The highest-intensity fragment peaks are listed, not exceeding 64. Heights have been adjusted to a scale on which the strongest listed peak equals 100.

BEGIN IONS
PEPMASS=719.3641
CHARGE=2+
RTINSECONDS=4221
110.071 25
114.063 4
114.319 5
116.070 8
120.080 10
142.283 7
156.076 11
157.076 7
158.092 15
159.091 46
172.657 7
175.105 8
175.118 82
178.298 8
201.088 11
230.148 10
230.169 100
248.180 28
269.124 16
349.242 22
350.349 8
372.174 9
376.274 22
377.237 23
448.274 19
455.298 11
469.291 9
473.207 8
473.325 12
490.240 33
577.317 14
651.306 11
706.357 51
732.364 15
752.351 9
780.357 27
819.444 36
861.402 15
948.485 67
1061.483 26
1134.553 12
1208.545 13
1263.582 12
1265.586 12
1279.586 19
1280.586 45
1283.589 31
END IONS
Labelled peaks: 120.080 = F immonium, 158.092 = y1-17, 159.091 = W immonium, 175.118 = y1, 201.088 = int AE, 230.169 = whole tag, 349.242 = a1, 372.174 = int EEL, 377.237 = b1, 448.274 = b2, 473.207 = y3-17, 490.240 = y3, 577.317 = b3, 706.357 = b4, 732.364 = y5, 819.444 = b5, 861.402 = y6, 948.485 = b6, 1061.483 = y8, 1134.553 = b7
Interpretation: [+229.1629]-FAEELEWER (0.99)
Formula: C63[13C]4H97N14[15N]O20 | Monoisotopic mass: 1436.7139 Da | Precursor mass error: -0.2 ppm | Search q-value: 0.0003 | Neutral mass: 1436.714 Da | Order not shown by the fragments: none

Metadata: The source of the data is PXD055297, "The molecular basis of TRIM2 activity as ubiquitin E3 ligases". The study's record names Homo sapiens and Mus musculus. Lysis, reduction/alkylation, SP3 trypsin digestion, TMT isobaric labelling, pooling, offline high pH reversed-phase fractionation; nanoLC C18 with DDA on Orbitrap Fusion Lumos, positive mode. The peptides result from digestion with trypsin. Fragmentation = HCD.